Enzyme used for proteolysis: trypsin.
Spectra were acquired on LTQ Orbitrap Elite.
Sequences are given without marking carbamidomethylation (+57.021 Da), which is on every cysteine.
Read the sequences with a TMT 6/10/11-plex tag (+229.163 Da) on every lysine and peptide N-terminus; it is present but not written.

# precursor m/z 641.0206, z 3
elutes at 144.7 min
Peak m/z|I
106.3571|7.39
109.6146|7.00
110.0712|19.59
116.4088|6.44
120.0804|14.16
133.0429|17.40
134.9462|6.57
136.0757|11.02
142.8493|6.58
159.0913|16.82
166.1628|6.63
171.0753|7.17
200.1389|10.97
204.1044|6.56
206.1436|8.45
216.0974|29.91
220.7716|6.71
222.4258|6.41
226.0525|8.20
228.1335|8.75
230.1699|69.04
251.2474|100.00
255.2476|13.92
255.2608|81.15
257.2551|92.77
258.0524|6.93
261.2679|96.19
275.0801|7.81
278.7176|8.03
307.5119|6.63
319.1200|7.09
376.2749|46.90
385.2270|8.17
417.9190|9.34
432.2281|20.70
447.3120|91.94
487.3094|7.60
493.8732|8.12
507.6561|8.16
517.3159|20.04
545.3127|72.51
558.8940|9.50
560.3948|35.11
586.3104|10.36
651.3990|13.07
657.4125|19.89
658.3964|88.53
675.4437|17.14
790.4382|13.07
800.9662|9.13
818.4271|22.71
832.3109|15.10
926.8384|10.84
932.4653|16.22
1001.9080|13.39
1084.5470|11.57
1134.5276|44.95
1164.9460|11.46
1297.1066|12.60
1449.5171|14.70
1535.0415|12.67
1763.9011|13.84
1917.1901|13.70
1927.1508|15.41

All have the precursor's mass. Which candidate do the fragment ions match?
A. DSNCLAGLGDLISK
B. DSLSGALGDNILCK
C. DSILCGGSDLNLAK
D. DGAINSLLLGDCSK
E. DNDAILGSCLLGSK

Candidate C.

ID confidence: 0.99
Peak assignments:
mz,ion
376.27,y1
447.31,y2
560.39,y3
432.23,b2
545.31,b3
658.40,b4
818.43,b5
932.47,b7
1134.53,b9
657.41,y4-NH3
517.32,a3
275.08,int(CGG)
133.04,imm. C(cam)
230.17,tag ion